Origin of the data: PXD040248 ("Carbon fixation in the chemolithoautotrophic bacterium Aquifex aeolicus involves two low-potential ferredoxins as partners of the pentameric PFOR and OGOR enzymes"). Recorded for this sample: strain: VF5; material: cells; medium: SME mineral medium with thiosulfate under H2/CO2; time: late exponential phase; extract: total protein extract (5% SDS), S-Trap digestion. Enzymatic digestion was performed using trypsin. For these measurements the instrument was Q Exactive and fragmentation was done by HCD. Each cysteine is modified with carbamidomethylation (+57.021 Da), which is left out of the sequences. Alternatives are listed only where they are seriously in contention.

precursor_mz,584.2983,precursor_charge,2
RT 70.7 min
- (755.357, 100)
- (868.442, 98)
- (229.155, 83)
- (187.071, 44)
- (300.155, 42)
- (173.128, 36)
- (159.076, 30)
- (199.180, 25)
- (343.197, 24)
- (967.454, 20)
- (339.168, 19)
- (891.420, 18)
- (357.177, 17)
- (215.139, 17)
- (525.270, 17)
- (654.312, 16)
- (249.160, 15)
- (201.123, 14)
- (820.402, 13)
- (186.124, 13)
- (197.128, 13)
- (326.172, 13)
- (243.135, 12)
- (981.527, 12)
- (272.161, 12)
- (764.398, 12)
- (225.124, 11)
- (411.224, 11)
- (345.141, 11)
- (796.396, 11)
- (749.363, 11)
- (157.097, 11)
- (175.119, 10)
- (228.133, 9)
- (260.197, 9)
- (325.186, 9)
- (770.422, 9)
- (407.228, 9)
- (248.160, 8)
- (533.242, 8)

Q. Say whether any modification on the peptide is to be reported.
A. The answer is no.

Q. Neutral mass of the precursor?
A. 1166.582 Da; that is (m/z − 1.00728) times 2.

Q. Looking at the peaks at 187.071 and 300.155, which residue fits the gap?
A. The step is 113.084; leucine or isoleucine (L/I) has residue mass 113.084 and matches it.

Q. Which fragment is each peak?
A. {"159.076": "a2+", "187.071": "b2+", "197.128": "int(IT-H2O)", "215.139": "int(IT)", "248.160": "y2+", "272.161": "a3+", "300.155": "b3+", "345.141": "int(TEN)", "411.224": "y3+", "525.270": "y4+", "654.312": "y5+", "755.357": "y6+", "868.442": "y7+", "981.527": "y8+"}

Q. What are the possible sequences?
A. DAIITENYTK
Estimated probability: 0.99

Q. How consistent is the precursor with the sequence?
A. We calculate m/z 584.2982, so the error is +0.1 ppm.